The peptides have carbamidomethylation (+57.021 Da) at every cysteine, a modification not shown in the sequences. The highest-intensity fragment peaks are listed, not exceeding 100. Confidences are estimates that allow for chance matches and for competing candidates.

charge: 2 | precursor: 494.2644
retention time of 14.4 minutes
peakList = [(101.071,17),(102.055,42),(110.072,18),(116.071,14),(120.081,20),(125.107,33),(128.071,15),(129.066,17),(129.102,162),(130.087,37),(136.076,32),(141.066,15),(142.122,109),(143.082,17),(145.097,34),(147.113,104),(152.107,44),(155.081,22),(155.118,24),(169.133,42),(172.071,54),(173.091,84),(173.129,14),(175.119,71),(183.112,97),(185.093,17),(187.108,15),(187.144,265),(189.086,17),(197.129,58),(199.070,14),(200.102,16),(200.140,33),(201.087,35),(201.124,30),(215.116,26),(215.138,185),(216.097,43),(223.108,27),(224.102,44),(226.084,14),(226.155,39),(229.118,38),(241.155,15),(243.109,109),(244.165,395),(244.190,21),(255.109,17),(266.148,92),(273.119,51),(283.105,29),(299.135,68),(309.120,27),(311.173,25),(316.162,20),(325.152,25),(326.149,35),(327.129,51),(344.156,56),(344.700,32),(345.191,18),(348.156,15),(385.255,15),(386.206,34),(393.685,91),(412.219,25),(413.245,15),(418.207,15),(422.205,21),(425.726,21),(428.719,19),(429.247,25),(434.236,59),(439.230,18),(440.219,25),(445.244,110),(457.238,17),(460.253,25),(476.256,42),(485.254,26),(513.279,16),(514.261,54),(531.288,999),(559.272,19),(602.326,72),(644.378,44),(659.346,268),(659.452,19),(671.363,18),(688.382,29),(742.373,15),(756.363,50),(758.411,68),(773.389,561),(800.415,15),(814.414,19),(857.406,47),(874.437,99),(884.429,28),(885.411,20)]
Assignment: LTNGAPGTTR [almost certain, 99%]
Modified residues: none
Formula: C40H70N14O15
Precursor mass error: -0.3 ppm
Cleavages seen: 7 of 9
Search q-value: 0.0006
Source protein: Guanylate kinase 1 (AXG93_4697s1230, A0A176VRJ8)
Protein positions: 514-523
Neutral mass: 986.514 Da
Annotated peaks: 101.071 internal-GA-CO; 129.066 internal-GA; 155.081 internal-PG; 172.071 internal-NG; 175.119 y1; 187.144 a2; 197.129 b2-H2O; 215.138 b2; 216.097 internal-TN; 243.109 internal-NGA; 255.109 internal-TNG-H2O; 266.148 y5^2; 273.119 internal-TNG; 311.173 b3-H2O; 344.156 internal-TNGA; 386.206 b4; 428.719 y9-H2O^2; 429.247 a5; 434.236 y4; 439.230 b5-H2O; 440.219 b5-NH3; 457.238 b5; 485.254 prec-H2O^2; 513.279 y5-H2O; 514.261 y5-NH3; 531.288 y5; 602.326 y6; 659.346 y7; 756.363 y8-NH3; 773.389 y8; 857.406 y9-NH3; 874.437 y9

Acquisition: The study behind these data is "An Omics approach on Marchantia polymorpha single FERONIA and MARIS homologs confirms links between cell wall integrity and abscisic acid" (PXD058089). Origin (species): Marchantia polymorpha. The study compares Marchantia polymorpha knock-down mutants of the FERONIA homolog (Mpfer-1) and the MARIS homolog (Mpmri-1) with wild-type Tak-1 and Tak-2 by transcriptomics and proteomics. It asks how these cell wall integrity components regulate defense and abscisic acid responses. Experimental condition: run type: fraction series; material: thallus with rhizoids; pooled conditions: Tak-1, Tak-2, Mpfer-1, Mpmri-1; extract: strong cation exchange fractionation; fraction: SCX fraction 5. enzyme=trypsin. The spectra come from Q Exactive Plus, and fragmentation was by HCD.